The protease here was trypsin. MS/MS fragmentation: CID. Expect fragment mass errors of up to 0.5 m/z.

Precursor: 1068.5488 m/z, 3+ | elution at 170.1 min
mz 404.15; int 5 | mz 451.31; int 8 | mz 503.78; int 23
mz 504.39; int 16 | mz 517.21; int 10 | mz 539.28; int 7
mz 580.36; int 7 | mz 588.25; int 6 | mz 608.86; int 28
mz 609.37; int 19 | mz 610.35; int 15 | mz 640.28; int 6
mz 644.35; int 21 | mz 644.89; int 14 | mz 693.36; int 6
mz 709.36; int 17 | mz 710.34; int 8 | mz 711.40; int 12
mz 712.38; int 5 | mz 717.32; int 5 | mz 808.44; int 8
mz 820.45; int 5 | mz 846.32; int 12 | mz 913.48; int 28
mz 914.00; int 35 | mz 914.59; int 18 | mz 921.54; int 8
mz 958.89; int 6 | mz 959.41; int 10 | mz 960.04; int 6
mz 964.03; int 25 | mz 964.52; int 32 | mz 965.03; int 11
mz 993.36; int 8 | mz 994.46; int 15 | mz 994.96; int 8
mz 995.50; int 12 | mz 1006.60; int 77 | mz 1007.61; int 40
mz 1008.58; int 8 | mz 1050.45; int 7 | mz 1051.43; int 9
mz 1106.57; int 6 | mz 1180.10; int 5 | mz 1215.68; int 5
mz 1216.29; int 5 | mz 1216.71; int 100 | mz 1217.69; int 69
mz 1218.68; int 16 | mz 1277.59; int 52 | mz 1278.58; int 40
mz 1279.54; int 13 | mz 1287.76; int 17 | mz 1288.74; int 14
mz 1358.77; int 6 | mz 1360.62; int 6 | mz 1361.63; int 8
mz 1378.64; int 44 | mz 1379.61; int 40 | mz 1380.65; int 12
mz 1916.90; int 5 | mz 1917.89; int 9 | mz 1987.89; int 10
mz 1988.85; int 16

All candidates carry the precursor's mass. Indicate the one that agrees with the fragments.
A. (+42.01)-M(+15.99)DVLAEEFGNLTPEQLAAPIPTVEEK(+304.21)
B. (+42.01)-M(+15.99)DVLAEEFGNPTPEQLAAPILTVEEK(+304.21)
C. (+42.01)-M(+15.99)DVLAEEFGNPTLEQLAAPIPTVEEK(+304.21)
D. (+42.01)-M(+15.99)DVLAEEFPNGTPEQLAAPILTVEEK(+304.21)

The answer is A.

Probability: 0.99
Ions assigned: 1216.71 y8 | 1006.60 y6 | 1217.69 y8 iso1 | 1277.59 b11 | 1378.64 b12 | 1278.58 b11 iso1 | 1379.61 b12 iso1 | 1007.61 y6 iso1 | 914.00 y14^2 | 964.52 y15^2 | 608.86 y8^2 | 503.78 y6^2 | 644.35 y9^2 | 709.36 y3 | 1287.76 y9 | 994.46 b18^2 | 1288.74 y9 iso1 | 846.32 b7 | 1987.89 b18 | 959.41 b17^2 | 517.21 b4 | 993.36 b8 | 808.44 y4 | 710.34 y3 iso1 | 451.31 y1 | 1361.63 b12-NH3 | 580.36 y2 | 1050.45 b9 | 1106.57 y18^2 | 1358.77 y10 | 588.25 b5 | 1360.62 b12-H2O | 1916.90 b17 | 717.32 b6 | 1180.10 y19^2 | 404.15 b3